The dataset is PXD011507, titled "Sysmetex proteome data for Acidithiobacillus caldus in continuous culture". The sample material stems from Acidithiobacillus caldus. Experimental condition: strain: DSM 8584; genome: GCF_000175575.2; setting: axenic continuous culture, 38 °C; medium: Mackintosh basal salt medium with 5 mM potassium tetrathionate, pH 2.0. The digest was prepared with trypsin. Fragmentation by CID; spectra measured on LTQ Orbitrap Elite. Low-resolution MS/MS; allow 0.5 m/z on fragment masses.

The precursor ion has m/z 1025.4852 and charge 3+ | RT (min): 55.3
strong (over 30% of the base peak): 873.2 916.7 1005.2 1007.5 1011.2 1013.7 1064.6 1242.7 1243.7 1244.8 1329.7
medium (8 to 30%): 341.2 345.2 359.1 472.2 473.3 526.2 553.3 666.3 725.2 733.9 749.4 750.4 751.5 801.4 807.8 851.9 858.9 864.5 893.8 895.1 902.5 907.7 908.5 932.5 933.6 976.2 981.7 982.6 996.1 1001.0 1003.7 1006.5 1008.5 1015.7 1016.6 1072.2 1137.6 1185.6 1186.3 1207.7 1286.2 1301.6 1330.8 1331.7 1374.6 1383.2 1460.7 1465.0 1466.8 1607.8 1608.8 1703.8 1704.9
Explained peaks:
y(3) +YYK 473.3
y(7) 801.4
y(8) +M 932.5
y(14)(2+) 807.8
y(20)(2+) 1064.6
y(23)(2+) +GAD 1186.3
y(24)(2+) +L 1242.7
y(25)(2+) +S 1286.2
b(15) 1460.7
b(16) +F 1607.8
b(17)(2+) +H 873.2
b(18)(2+) +S 916.7
b(21)(2+) +PDV 1072.2
b(22)(2+) +M 1137.6
b(27)(2+) 1383.2
b(28)(2+) +Y 1465.0
b(3)-17 359.1
b(24)-18(2+) 1207.7
y(17)(2+) or b(18)-18(2+) 907.7
b(20)-18(2+) or y(9)-18 1013.7
b(26)(2+) or b(13)-17 1301.6
y(8) isotope 933.6
b(16) isotope 1608.8
Peptide matches: {"[Carbamyl]-SMNQSLGADRSAGAAFHSPDVMGTGIYYK": "55%"}
Precursor neutral mass: 3073.434 Da